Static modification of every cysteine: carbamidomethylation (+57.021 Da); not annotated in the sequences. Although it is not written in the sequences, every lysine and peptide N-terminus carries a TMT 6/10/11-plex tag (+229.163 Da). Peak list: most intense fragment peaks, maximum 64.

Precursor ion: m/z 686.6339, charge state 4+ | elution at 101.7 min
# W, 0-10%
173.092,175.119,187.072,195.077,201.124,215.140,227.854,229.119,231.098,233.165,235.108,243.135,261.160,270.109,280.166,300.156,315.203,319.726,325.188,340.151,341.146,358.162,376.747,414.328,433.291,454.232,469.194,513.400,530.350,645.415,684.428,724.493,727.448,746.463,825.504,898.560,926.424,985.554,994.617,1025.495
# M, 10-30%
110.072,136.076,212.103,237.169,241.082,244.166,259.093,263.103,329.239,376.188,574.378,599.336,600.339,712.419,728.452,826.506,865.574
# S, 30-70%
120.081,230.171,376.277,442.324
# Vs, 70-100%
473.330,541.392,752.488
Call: VIVPNIEEELDFLADATATPK 99%
Intensity explained: 78%; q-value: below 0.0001; Precursor neutral mass: 2742.506 Da; Order taken from the database: P4-N5, E8-A16
Marked peaks: imm(F) = 120.08, internal-AT = 173.09, internal-AD = 187.07, internal-LD-CO = 201.12, internal-PN = 212.10, internal-IE-CO = 215.14, internal-LD = 229.12, whole tag = 230.17, internal-EE-CO = 231.10, internal-FL-CO = 233.17, internal-DF-CO = 235.11, y2++ = 237.17, internal-EE-H2O = 241.08, internal-IE = 243.14, internal-EE = 259.09, internal-FL = 261.16, internal-DF = 263.10, internal-LAD = 300.16, internal-PNI = 325.19, b1 = 329.24, internal-ELD-H2O = 340.15, internal-ELD = 358.16, internal-LDF = 376.19, y1 = 376.28, a2 = 414.33, b2 = 442.32, internal-PNIE = 454.23, y2 = 473.33, a3 = 513.40, b3 = 541.39, y3 = 574.38, y4 = 645.42, a5 = 724.49, y5-H2O = 728.45, y5 = 746.46, b5 = 752.49, b6 = 865.57, y8-H2O = 985.55, b7 = 994.62

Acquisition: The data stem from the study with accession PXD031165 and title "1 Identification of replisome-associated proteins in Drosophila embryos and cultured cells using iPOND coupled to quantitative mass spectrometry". The sample analysed here came from Drosophila melanogaster. Conditions of this sample: extract: iPOND streptavidin pull-down of EdU-labelled nascent chromatin; multiplexed conditions: EdU pulse and thymidine chase replicates. Digestion: trypsin. Fragment ions were generated by HCD.